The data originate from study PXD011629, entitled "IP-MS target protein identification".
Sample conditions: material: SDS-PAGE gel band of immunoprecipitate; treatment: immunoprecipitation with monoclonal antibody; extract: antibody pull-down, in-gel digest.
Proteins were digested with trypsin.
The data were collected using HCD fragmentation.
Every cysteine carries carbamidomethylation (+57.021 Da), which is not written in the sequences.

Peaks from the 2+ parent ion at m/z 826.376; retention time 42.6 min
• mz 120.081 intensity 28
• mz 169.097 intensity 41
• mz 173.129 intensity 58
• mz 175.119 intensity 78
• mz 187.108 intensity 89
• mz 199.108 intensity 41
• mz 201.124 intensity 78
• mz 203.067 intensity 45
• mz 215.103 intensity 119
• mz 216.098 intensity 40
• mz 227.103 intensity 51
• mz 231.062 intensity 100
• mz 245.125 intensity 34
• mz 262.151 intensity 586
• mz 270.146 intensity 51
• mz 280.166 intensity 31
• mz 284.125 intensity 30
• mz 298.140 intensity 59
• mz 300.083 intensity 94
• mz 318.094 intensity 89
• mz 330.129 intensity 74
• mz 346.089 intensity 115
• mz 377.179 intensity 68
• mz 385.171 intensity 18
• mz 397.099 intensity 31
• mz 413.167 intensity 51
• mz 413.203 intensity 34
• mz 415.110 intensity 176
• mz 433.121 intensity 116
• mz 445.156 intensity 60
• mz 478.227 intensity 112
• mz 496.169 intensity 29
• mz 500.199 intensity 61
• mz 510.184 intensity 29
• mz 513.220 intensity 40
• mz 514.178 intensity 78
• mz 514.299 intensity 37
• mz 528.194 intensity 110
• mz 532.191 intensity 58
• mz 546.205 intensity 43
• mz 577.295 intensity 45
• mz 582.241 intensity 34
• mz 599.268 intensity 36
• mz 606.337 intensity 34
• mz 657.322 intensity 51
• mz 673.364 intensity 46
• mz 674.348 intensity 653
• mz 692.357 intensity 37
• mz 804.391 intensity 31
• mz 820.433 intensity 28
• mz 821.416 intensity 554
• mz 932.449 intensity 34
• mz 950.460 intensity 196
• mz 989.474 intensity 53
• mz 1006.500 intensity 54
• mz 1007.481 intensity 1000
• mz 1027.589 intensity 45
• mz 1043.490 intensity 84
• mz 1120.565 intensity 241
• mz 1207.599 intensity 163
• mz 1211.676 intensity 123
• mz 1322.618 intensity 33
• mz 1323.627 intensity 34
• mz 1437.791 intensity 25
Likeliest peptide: VDDDSLGEFPVTN(deam)SR
Confidence in the match: 99%
Mods: deamidation on N13
Intensity explained: 77%
Bonds covered: 13 of 14
Source protein: Zinc finger protein ubi-d4 (DPF2, Q92785)
Order not fixed by the main ion series: V1-D2
Identified fragments: 120.081 -> F immonium, 173.129 -> internal SL-CO, 175.119 -> y1, 187.108 -> a2, 201.124 -> internal SL, 203.067 -> internal DS, 215.103 -> b2, 231.062 -> internal DD, 245.125 -> y2-NH3, 262.151 -> y2, 300.083 -> internal DDS-H2O, 318.094 -> internal DDS, 330.129 -> b3, 346.089 -> internal DDD, 377.179 -> y3, 413.203 -> internal PVTN(deam), 433.121 -> internal DDDS, 445.156 -> b4, 478.227 -> y4, 514.178 -> b5-H2O, 532.191 -> b5, 577.295 -> y5, 657.322 -> y6-NH3, 674.348 -> y6, 804.391 -> y7-NH3, 821.416 -> y7, 932.449 -> y8-H2O, 950.460 -> y8, 989.474 -> y9-H2O, 1007.481 -> y9, 1120.565 -> y10, 1207.599 -> y11, 1322.618 -> y12, 1323.627 -> y12 13C